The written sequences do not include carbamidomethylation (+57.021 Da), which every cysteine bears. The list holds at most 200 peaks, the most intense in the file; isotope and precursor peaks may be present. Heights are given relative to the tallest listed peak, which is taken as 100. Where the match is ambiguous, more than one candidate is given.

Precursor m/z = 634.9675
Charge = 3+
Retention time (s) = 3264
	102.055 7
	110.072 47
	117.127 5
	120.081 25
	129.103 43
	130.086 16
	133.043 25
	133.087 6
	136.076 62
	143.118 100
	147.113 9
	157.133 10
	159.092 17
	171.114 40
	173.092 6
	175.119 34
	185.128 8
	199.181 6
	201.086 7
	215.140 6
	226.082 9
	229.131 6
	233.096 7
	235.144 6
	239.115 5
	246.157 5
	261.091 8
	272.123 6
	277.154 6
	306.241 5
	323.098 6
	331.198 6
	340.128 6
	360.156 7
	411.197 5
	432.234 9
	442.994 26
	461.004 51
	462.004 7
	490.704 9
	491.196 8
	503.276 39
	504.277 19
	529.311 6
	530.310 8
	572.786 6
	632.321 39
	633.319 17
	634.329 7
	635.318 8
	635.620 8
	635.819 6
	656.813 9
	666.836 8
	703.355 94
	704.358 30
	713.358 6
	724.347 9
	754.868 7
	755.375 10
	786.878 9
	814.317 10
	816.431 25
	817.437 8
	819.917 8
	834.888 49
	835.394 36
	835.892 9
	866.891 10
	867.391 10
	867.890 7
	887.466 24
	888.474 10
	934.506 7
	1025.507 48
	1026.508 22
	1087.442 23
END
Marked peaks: -
Candidate peptides: no reliable match
Neutral mass: 1901.881 Da

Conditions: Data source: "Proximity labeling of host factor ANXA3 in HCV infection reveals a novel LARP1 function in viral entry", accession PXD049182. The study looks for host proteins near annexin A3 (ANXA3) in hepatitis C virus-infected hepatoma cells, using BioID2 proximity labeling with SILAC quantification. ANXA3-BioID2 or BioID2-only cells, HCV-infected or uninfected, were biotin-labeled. The sample: organism: Homo sapiens; hepatitis C virus; strain: Huh7.5; material: cell lysate streptavidin pull-down; extract: biotinylated proteins, streptavidin enrichment, in-gel trypsin digest. Digestion of the proteins employed trypsin. For these measurements the instrument was Q Exactive and fragmentation was done by HCD.